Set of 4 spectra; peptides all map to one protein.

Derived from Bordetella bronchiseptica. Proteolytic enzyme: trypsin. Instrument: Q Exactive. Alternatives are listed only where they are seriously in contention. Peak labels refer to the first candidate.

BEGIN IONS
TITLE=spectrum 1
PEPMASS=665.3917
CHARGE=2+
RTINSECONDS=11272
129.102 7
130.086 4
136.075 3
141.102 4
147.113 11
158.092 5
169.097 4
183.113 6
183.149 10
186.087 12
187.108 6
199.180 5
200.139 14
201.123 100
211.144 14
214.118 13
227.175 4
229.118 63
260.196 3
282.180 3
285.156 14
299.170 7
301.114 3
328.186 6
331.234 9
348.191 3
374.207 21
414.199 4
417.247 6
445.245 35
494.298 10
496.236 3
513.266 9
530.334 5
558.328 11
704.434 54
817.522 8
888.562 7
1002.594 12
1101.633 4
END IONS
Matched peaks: 129.102 is y(1)-H2O, 130.086 is y(1)-NH3, 136.075 is imm. Y, 147.113 is y(1), 158.092 is int. NA-CO, 183.149 is int. IP-CO, 186.087 is int. NA, 201.123 is a(2), 211.144 is int. IP, 214.118 is int. VN, 229.118 is b(2), 260.196 is y(2), 282.180 is int. AIP, 285.156 is int. VNA, 299.170 is int. NAI, 328.186 is b(3), 331.234 is y(3), 348.191 is int. LYA, 374.207 is int. PLY, 445.245 is int. PLYA, 494.298 is y(4), 496.236 is b(5)-NH3, 513.266 is b(5), 558.328 is int. PLYAI, 704.434 is y(6), 817.522 is y(7), 888.562 is y(8), 1002.594 is y(9)
What it could be:
* DLVNAIPLYAIK [0.99]

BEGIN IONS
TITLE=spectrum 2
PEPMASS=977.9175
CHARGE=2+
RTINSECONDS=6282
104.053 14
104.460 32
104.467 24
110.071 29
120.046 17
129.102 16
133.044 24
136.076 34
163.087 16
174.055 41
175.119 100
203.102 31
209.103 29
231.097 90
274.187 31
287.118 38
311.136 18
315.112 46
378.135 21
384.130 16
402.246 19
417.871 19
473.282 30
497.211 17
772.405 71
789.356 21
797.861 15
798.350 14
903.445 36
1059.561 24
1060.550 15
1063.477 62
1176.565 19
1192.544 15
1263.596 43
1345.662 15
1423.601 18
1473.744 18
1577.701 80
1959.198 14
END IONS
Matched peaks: 104.053 is imm. M, 133.044 is imm. C(cam), 175.119 is y(1), 203.102 is a(2), 231.097 is b(2), 274.187 is y(2), 315.112 is int. PGC[+57.0215], 378.135 is b(3), 402.246 is y(3), 473.282 is y(4), 772.405 is y(7), 789.356 is y(14)++, 903.445 is y(8), 1063.477 is y(9), 1176.565 is y(10), 1263.596 is y(11), 1577.701 is y(14)
What it could be:
* TEM[+15.9949]PGC[+57.0215]SLC[+57.0215]MGNQAQVR [0.99]

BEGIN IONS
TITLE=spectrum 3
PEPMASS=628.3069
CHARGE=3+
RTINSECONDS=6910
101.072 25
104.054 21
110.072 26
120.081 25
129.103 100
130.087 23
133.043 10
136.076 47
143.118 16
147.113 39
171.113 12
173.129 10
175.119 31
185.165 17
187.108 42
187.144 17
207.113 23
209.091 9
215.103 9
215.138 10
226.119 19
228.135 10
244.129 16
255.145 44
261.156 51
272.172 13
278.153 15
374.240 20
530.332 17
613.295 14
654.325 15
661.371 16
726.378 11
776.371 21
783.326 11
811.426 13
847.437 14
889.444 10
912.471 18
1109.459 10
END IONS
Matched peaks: 104.054 is imm. M, 129.103 is y(1)-H2O, 130.087 is y(1)-NH3, 136.076 is imm. Y, 147.113 is y(1), 244.129 is y(2)-NH3, 261.156 is y(2), 374.240 is y(3), 530.332 is y(5), 613.295 is int. PTREE, 661.371 is y(6), 726.378 is b(6), 847.437 is y(8), 889.444 is b(7)
What it could be:
* IPTREEYM[+15.9949]ADMGVINK [0.99]

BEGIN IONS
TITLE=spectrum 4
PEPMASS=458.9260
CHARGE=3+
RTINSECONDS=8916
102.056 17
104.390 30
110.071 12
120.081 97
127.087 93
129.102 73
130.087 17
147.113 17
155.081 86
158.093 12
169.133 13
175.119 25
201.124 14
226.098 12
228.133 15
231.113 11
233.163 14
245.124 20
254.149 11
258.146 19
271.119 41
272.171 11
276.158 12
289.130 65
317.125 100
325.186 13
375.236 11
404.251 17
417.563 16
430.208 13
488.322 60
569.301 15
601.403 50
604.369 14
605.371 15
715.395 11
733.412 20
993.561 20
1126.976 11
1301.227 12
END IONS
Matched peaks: 102.056 is imm. E, 120.081 is imm. F, 127.087 is a(2), 129.102 is y(1)-H2O, 130.087 is y(1)-NH3, 147.113 is y(1), 155.081 is b(2), 254.149 is b(3), 258.146 is y(2)-H2O, 276.158 is y(2), 325.186 is int. PVQ, 404.251 is y(3), 604.369 is y(5), 715.395 is y(6)-H2O, 733.412 is y(6), 993.561 is y(8)
What it could be:
* GPVQFIESLKEK [0.99]

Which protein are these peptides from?
Aconitate hydratase B (acnB, A0A0H3LKS2).

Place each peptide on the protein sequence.
GPVQFIESLKEK (220-231), DLVNAIPLYAIK (551-562), TEMPGCSLCMGNQAQVR (766-782), IPTREEYMADMGVINK (822-837).

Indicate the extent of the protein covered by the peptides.
The protein has 863 residues and they cover 57 of them (7%).